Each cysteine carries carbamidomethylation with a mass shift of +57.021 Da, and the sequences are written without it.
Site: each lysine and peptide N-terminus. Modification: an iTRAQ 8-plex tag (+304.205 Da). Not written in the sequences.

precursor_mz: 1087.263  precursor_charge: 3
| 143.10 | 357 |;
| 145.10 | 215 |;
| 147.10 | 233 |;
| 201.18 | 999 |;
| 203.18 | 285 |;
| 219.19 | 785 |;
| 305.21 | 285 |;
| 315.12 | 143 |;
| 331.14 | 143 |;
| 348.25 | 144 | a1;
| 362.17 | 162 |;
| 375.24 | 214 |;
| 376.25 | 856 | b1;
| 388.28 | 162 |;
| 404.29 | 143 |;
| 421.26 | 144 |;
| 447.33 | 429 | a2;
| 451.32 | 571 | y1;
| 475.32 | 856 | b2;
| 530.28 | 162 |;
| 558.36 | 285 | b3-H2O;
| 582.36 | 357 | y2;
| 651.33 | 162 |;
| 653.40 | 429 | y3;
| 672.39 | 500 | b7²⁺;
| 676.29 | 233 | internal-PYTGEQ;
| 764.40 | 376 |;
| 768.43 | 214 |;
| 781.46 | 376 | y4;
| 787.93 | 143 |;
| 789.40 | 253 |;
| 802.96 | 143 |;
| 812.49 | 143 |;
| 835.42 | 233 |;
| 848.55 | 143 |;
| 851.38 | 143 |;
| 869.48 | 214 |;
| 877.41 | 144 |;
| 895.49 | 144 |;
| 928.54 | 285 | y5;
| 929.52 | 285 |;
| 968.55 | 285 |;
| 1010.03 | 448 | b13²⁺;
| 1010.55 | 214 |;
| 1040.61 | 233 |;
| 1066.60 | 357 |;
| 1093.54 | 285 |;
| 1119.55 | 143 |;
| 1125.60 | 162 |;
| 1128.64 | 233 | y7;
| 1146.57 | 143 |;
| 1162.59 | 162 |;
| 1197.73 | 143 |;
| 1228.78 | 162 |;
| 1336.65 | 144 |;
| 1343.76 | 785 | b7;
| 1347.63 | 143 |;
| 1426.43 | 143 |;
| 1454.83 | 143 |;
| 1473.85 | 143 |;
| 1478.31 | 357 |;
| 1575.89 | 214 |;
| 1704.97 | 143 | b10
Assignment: AVTGYKDPYTGEQISLFQAMK (99%)
Modified residues: only the fixed ones
Molecular formula: C127[13C]21H235N34[15N]3O42S
Matched intensity: 39%
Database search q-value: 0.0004
Taxon: Mus musculus
Observed mass: 3258.767 Da

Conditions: Origin (species): Mus musculus. Experimental condition: material: cultured fibroblast cells; time: 24 h treatment; medium: DMEM with 10% fetal bovine serum; mixed in run: normal NIH-3T3 and Ras-transformed NIH-3T3 cells treated with vehicle (DMSO), geldanamycin, PU-H71 or pochoxime A. Cleaved with trypsin. Which instrument? TripleTOF 5600.